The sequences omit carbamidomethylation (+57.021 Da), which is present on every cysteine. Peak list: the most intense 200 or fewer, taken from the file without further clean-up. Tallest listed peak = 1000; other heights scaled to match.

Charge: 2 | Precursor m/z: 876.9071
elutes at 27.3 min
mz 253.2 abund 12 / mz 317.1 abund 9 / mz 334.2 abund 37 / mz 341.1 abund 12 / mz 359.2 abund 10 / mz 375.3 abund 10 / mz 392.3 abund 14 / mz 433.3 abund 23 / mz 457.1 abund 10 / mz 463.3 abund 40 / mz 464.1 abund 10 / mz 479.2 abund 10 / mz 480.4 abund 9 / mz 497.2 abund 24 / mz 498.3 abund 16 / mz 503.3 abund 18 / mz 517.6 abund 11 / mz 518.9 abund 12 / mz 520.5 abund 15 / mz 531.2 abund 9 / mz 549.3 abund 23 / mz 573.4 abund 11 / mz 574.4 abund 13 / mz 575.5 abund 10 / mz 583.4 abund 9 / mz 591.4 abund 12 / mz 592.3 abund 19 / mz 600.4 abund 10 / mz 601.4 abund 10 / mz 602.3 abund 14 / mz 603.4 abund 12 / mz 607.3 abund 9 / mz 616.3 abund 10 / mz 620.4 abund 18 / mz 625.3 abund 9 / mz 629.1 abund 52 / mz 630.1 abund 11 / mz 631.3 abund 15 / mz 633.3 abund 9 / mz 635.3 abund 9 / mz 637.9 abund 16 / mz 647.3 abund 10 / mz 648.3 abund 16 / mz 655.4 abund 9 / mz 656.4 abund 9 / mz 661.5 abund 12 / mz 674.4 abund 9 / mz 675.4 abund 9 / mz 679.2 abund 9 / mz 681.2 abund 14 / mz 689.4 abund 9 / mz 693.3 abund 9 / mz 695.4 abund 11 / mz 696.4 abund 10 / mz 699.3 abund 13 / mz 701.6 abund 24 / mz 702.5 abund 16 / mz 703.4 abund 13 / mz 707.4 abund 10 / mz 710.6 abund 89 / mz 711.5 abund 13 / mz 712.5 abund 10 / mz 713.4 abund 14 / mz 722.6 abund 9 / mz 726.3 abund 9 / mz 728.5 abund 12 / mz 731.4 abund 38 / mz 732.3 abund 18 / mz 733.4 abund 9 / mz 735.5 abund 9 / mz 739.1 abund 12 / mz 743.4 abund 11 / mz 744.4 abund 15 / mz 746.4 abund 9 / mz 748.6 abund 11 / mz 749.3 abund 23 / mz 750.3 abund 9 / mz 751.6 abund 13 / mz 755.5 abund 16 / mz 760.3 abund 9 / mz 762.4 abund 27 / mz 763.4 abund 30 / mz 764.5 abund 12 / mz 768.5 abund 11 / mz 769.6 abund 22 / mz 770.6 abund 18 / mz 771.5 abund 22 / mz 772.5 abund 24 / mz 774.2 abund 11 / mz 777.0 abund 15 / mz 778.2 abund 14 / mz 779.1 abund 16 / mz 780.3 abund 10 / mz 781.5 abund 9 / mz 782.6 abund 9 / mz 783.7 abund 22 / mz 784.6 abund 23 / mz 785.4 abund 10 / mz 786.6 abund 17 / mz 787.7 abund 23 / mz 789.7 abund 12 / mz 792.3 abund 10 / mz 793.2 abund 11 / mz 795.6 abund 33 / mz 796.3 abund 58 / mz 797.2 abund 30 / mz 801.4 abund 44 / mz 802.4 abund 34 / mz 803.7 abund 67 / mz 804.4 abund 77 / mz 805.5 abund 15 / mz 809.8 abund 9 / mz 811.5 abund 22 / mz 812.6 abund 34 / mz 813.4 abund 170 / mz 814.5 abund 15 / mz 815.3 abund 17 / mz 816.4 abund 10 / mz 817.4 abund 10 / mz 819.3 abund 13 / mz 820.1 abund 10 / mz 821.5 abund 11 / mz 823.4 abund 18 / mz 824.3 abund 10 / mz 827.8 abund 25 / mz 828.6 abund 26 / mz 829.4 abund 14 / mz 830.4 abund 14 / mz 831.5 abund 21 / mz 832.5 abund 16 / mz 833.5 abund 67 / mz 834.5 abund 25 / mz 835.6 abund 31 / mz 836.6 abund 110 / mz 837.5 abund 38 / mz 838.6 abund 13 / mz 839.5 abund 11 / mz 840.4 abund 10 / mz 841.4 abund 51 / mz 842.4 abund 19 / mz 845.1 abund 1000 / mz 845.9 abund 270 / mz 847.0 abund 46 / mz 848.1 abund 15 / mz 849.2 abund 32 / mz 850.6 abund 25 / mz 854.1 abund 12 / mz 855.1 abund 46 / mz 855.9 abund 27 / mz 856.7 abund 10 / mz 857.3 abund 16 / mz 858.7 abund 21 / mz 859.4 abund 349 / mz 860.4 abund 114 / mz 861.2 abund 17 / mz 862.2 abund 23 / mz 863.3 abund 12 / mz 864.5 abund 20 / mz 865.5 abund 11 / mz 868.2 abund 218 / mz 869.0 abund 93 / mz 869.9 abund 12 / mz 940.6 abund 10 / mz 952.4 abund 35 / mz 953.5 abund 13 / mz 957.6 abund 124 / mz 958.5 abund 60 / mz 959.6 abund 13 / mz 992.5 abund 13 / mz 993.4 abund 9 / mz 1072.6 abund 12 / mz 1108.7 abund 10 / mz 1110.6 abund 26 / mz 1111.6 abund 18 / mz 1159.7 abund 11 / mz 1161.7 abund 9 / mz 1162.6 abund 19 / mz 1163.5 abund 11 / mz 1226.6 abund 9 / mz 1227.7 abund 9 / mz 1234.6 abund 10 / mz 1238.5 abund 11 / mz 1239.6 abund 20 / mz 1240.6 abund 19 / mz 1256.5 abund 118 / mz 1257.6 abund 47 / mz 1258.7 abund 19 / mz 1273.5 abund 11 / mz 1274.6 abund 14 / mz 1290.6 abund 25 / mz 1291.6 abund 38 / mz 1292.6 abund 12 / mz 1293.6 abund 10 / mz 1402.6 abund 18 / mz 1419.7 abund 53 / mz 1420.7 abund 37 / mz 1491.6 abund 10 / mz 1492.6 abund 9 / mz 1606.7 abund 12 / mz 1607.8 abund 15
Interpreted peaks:
868.2	prec-H2O^2
957.6	y8
1256.5	y11
710.6	y12^2
958.5	y8+i
796.3	b6
1419.7	y12
1257.6	y11+i
801.4	y7
463.3	y4
334.2	b2
1420.7	y12+i
952.4	b7
797.2	b6+i
1290.6	b10
497.2	b3
1239.6	y11-NH3
1240.6	y11-NH3+i
953.5	b7+i
Sequence: WM[Oxidation]YPSDRPLQSNDK 99%
Modified residues: oxidation on M2 | Chemical formula: C76H113N21O25S | Theoretical neutral mass: 1751.7937 Da | Precursor error: +3.4 ppm | Share of listed intensity explained: 18% | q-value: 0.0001 | Measured neutral mass: 1751.800 Da

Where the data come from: Sample details: run type: standard; material: synthetic tryptic peptide pool. Recorded with CID fragmentation (instrument: Orbitrap Fusion ETD). MS2 resolution: low (0.5 m/z tolerance). Material: synthetic peptides.